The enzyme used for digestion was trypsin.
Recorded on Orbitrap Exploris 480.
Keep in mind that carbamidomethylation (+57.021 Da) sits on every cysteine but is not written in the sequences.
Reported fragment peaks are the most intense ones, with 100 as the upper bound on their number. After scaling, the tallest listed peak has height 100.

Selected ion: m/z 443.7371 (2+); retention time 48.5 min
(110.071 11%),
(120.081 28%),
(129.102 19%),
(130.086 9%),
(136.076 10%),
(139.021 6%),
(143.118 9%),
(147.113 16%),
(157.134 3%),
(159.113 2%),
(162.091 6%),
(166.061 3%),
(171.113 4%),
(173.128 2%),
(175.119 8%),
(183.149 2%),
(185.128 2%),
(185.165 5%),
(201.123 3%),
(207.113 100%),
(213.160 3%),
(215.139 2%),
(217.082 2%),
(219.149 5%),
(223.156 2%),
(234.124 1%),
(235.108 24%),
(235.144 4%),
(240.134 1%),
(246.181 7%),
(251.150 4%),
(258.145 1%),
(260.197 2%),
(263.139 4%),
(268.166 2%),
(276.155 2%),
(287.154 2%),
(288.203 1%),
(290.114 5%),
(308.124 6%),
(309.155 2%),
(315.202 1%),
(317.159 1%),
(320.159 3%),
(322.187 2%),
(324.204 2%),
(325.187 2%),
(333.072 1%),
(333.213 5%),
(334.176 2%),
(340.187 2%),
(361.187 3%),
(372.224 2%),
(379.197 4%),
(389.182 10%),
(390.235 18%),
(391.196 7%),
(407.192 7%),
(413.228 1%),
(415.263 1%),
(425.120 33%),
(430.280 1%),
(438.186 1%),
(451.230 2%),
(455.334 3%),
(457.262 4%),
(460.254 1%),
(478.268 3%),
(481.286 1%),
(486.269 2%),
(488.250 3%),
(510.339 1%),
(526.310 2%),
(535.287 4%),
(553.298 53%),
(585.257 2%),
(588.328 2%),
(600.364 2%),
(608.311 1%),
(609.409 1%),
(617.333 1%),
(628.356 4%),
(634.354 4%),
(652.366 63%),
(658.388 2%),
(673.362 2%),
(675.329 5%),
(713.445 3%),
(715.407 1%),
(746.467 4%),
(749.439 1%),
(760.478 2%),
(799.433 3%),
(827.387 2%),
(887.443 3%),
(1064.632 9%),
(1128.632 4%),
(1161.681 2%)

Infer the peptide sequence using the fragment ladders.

Precursor (2+) at m/z 443.7371: neutral mass 885.460 Da.

y ions in order from the C-terminus, measured from water plus a proton (19.018):
y1 147.113: +128.095 = K
y2 246.181: +99.068 = V
y3 333.213: +87.032 = S
y4 390.235: +57.022 = G
y5 553.298: +163.063 = Y
y6 652.366: +99.068 = V
y7 799.433: +147.067 = F
MH+ minus the last y ion: 87.03 = S

b ladder as read from the N-terminus, with a proton (1.007) as the base:
b2 235.108: +234.101 = tentatively A + Y, or F + S, or H + P, order unknown
b3 334.176: +99.068 = V

The matching sequence is SFVYGSVK, which has a calculated mass of 885.460 Da.

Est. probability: 99%
Peaks accounted for:
147.113  y1
246.181  y2
333.213  y3
390.235  y4
553.298  y5
652.366  y6
799.433  y7
235.108  b2
334.176  b3
129.102  y1-H2O
130.086  y1-NH3
315.202  y3-H2O
372.224  y4-H2O
535.287  y5-H2O
634.354  y6-H2O
207.113  a2
235.144  internal-VY-CO
263.139  internal-VY
290.114  internal-YGS-H2O
308.124  internal-YGS
320.159  internal-VYG
407.192  internal-VYGS
120.081  imm F
136.076  imm Y